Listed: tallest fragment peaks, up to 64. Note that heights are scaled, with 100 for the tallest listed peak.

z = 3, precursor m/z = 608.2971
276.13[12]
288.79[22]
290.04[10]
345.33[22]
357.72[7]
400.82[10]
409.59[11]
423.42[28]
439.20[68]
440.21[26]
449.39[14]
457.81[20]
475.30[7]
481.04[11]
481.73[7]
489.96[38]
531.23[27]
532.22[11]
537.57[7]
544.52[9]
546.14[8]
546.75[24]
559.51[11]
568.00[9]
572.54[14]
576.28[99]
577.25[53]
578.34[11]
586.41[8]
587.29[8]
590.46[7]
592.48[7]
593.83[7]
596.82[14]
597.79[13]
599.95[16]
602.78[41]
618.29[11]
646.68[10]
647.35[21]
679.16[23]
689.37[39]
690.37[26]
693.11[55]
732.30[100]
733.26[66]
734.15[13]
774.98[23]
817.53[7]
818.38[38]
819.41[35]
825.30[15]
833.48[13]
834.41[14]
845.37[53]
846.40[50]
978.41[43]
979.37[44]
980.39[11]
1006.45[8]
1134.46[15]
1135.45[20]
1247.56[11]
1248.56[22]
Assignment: [TMT6plex]-WDSNIC[Carbamidomethyl]ELHYTR
Estimated confidence: confident, 99%
Other candidates: none
Modified residues: a TMT 6/10/11-plex tag on the N-terminus and carbamidomethylation on C6
Calculated mass: 1821.8671 Da
Explained intensity: 52%
Bonds covered: 10 of 11
Protein: E3 ubiquitin-protein ligase RNF213 (RNF213, Q63HN8)
Protein's organism: Homo sapiens
Stretches of unproven order: W1-D2
Peak identities: 276.13: y2 | 288.79: y4++ | 345.33: y5++ | 400.82: y6-H2O++ | 409.59: y6++ | 439.20: y3 | 440.21: y3 13C | 489.96: y7++ | 531.23: b2 | 532.22: b2 13C | 546.75: y8++ | 568.00: b7++ | 576.28: y4 | 618.29: b3 | 646.68: y10++ | 689.37: y5 | 693.11: b9++ | 732.30: b4 | 817.53: a5 | 818.38: y6 | 825.30: b11++ | 845.37: b5 | 978.41: y7 | 1134.46: b7 | 1247.56: b8

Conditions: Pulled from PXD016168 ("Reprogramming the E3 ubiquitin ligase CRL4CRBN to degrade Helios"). The material is from Homo sapiens. Conditions of this sample: run type: fraction series; strain: Jurkat; material: cells; health: T-cell acute lymphoblastic leukemia cell line; time: 4 hours; tmt channels: vehicle (DMSO) x3, ALV1 1 µM, ALV2 1 µM; fraction: 6. Protease for the digest: trypsin. Tandem mass spectra were obtained on Orbitrap Fusion Lumos by means of CID fragmentation. Fragments were measured at unit resolution, so match them within 0.5 m/z.